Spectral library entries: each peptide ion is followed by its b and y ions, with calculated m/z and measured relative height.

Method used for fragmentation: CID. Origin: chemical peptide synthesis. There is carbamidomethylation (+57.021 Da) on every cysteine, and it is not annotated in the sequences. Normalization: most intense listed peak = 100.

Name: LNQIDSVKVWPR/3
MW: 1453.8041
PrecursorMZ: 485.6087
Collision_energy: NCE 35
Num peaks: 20
228.134 17 b2
229.629 3 y3^2
272.172 5 y2
279.163 2 y4^2
343.211 7 y5^2
356.193 7 b3
392.745 4 y6^2
436.261 29 y7^2
449.753 6 b8^2
458.251 17 y3
469.277 6 b4
493.775 30 y8^2
550.317 59 y9^2
557.319 33 y4
584.304 6 b5
614.346 100 y10^2
640.854 1 b11^2
671.336 60 b6
685.414 3 y5
770.404 1 b7

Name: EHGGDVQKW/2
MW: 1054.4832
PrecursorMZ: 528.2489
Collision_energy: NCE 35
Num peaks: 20
205.097 34 y1
248.593 44 b5^2
267.109 35 b2
298.127 3 b6^2
324.130 7 b3
333.192 39 y2
362.156 1 b7^2
381.152 3 b4
395.198 3 y7^2
426.204 20 b8^2
461.251 17 y3
463.728 34 y8^2
496.179 22 b5
560.319 29 y4
595.247 13 b6
675.346 3 y5
723.306 51 b7
732.367 11 y6
789.389 100 y7
851.401 31 b8

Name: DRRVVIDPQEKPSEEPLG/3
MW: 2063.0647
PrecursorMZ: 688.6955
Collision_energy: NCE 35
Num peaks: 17
286.176 4 y3
313.690 2 b5^2
370.232 18 b6^2
427.746 100 b7^2
428.236 58 b3
540.301 1 b9^2
604.823 3 b10^2
605.801 2 y11^2
626.373 7 b5
668.870 3 b11^2
728.346 2 y7
739.457 1 b6
825.434 3 b14^2
854.484 9 b7
856.441 2 y8
889.955 24 b15^2
1210.595 36 y11

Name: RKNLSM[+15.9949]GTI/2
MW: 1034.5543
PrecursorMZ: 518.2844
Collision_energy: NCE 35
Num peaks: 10
233.150 8 y2
285.203 8 b2
373.703 15 b6^2
399.246 23 b3
402.213 23 b7^2
452.737 100 b8^2
512.330 31 b4
599.362 23 b5
746.398 31 b6
803.419 15 b7

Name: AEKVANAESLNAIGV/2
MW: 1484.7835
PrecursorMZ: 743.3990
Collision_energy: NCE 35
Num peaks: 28
288.192 10 y3
329.182 8 b3
359.229 4 y4
428.250 14 b4
473.272 9 y5
499.287 42 b5
507.267 2 b10^2
564.288 7 b11^2
586.356 11 y6
599.807 42 b12^2
613.330 29 b6
643.359 28 y13^2
656.349 100 b13^2
673.388 20 y7
684.367 49 b7
707.880 2 y14^2
802.430 18 y8
813.410 59 b8
873.468 13 y9
900.442 11 b9
987.511 18 y10
1013.526 31 b10
1058.548 10 y11
1127.569 19 b11
1157.616 6 y12
1198.606 43 b12
1285.711 1 y13
1311.690 7 b13

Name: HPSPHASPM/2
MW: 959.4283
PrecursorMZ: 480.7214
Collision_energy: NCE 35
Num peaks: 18
235.119 13 b2
247.111 100 y2
278.635 2 b5^2
320.150 2 y6^2
322.151 2 b3
334.143 22 y3
357.670 10 b7^2
405.180 5 y4
406.196 11 b8^2
412.192 33 y8^2
419.204 3 b4
542.239 2 y5
556.263 9 b5
627.300 17 b6
639.292 2 y6
714.332 64 b7
726.324 8 y7
823.377 17 y8

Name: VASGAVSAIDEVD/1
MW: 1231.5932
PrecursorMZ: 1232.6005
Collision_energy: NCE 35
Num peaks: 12
485.272 4 b6
643.341 10 b8
748.336 8 y7
756.425 16 b9
847.404 3 y8
871.452 12 b10
918.441 2 y9
975.463 3 y10
1000.495 57 b11
1062.495 6 y11
1099.563 100 b12
1133.532 2 y12

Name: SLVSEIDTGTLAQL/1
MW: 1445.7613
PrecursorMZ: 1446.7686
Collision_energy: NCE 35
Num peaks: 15
602.351 4 y6
629.350 7 b6
703.398 11 y7
744.377 5 b7
818.425 12 y8
845.425 15 b8
902.447 9 b9
931.509 8 y9
1003.494 29 b10
1060.552 3 y10
1116.578 47 b11
1147.584 8 y11
1187.615 79 b12
1246.652 5 y12
1315.674 100 b13

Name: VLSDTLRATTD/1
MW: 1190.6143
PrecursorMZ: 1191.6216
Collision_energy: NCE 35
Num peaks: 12
516.266 1 b5
563.278 2 y5
629.350 3 b6
676.362 5 y6
777.410 100 y7
785.452 24 b7
856.489 5 b8
892.437 8 y8
957.536 6 b9
979.469 8 y9
1058.584 41 b10
1092.553 2 y10

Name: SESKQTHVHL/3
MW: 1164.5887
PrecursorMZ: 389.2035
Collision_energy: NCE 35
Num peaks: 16
132.102 4 y1
216.608 3 b4^2
217.082 20 b2
253.148 2 y4^2
269.161 3 y2
304.114 2 b3
367.701 1 y6^2
368.229 8 y3
399.691 1 b7^2
432.209 5 b4
475.264 100 y8^2
505.288 4 y4
517.754 53 b9^2
539.786 5 y9^2
606.336 2 y5
734.394 3 y6

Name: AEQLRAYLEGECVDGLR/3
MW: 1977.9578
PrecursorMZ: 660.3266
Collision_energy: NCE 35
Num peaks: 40
201.087 5 b2
230.629 5 y4^2
288.203 7 y2
329.146 3 b3
345.224 23 y3
360.179 20 y6^2
416.719 11 b7^2
424.700 10 y7^2
442.230 10 b4
453.211 30 y8^2
460.251 72 y4
473.261 28 b8^2
517.732 64 y9^2
537.783 34 b9^2
559.320 54 y5
566.293 26 b10^2
574.274 67 y10^2
598.331 18 b5
630.815 100 b11^2
669.368 11 b6
691.324 10 y12^2
710.830 28 b12^2
719.350 75 y6
760.364 57 b13^2
769.375 8 y13^2
817.878 38 b14^2
825.917 18 y14^2
832.431 26 b7
846.388 11 b15^2
848.393 18 y7
889.946 31 y15^2
902.930 30 b16^2
905.415 61 y8
945.515 38 b8
954.468 7 y16^2
1034.457 30 y9
1074.558 33 b9
1131.579 3 b10
1147.541 3 y10
1260.622 7 b11

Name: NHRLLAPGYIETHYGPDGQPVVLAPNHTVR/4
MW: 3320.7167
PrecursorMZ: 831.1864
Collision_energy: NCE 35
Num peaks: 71
317.693 1 b5^2
353.211 1 b6^2
362.198 4 y6^2
397.717 4 y7^2
408.210 2 b3
454.259 2 y8^2
503.793 2 y9^2
511.780 1 b9^2
512.294 3 y4
553.327 2 y10^2
568.322 3 b10^2
601.854 13 y11^2
607.313 2 b16^3
626.337 4 y5
632.844 3 b11^2
634.378 3 b5
645.655 3 b17^3
653.006 3 y18^3
664.662 3 b18^3
665.883 3 y12^2
683.367 4 b12^2
686.689 6 y19^3
694.394 4 y13^2
705.415 9 b6
707.348 35 b19^3
723.390 45 y6
729.703 2 y20^3
739.699 13 b20^3
751.897 5 b13^2
767.398 7 y21^3
772.722 17 b21^3
794.427 22 y7
800.434 11 y15^2
802.468 2 b7
805.745 10 b22^3
821.752 6 y22^3
843.440 2 b23^3
859.490 2 b8
861.939 7 b15^2
867.119 4 b24^3
873.110 3 y24^3
896.789 2 y25^3
907.511 21 y8
910.466 8 b16^2
934.484 2 y26^3
937.484 2 b26^3
967.979 7 b17^2
972.179 2 y27^3
979.006 5 y18^2
983.170 3 b27^3
996.490 7 b18^2
1006.579 16 y9
1016.853 4 b28^3
1022.553 5 b9
1024.212 2 y28^3
1029.529 3 y19^2
1049.876 4 b29^3
1060.519 100 b19^2
1069.899 2 y29^3
1094.051 3 y20^2
1105.648 3 y10
1109.045 1 b20^2
1135.637 2 b10
1150.593 3 y21^2
1158.580 15 b21^2
1202.700 6 y11
1208.114 12 b22^2
1232.124 1 y22^2
1264.680 7 b11
1300.174 3 b24^2
1365.727 2 b12

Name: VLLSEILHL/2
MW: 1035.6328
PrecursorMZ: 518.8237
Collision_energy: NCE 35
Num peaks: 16
213.160 39 b2
269.161 9 y2
326.244 12 b3
382.245 7 y3
413.276 17 b4
453.276 18 b8^2
469.289 2 y8^2
495.329 10 y4
542.318 4 b5
624.372 11 y5
655.403 4 b6
711.404 44 y6
768.487 7 b7
824.488 100 y7
905.545 3 b8
937.572 3 y8